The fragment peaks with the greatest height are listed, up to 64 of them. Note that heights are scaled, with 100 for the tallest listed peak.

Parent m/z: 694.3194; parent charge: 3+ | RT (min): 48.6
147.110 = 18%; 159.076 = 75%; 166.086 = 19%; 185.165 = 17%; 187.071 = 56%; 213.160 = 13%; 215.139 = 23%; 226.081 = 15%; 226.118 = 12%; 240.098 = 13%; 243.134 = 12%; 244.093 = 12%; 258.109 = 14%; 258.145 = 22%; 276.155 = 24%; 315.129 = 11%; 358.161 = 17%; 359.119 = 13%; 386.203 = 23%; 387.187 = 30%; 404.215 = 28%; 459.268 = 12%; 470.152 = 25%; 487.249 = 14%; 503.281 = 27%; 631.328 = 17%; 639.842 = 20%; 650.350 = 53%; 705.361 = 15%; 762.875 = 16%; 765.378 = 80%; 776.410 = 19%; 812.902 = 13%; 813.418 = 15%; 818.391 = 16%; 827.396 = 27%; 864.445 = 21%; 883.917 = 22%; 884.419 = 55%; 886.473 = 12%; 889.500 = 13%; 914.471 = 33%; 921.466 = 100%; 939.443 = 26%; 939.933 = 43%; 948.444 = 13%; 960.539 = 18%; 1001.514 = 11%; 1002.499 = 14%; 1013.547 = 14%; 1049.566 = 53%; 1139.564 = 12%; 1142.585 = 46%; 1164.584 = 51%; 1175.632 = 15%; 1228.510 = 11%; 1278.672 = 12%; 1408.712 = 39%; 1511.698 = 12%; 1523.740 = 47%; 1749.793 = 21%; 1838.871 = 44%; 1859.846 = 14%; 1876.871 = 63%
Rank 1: GEQNEDMLDKGVDFVQEK
Certainty: moderate, 75%
Annotated peaks:
276.155  y2
404.215  y3
503.281  y4
650.350  y5
765.378  y6
864.445  y7
921.466  y8
1049.566  y9
1164.584  y10
1408.712  y12
1523.740  y13
883.917  y15^2
187.071  b2
315.129  b3
258.145  y2-18
386.203  y3-18
387.187  y3-17
1749.793  y15-17
1876.871  y16-18
159.076  a2
226.081  internal NE-18
240.098  internal EQ-18
244.093  internal NE
258.109  internal EQ
359.119  internal NED

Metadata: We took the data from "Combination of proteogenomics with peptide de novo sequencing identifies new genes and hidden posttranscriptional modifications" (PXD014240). The sample derives from Sordaria macrospora. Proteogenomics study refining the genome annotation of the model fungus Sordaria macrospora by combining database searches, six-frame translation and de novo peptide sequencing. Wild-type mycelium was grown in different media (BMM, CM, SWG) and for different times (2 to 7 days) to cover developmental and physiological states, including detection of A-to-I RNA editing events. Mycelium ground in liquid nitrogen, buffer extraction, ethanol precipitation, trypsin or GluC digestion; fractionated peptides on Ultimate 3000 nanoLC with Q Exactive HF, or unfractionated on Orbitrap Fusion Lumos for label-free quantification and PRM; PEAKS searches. The sample: strain: R19027 (wild type); genotype: wild type; genome: PRJNA391581; material: mycelium; time: 7 days; medium: BMM liquid medium; method: trypsin digestion, pH 8. Enzyme: trypsin.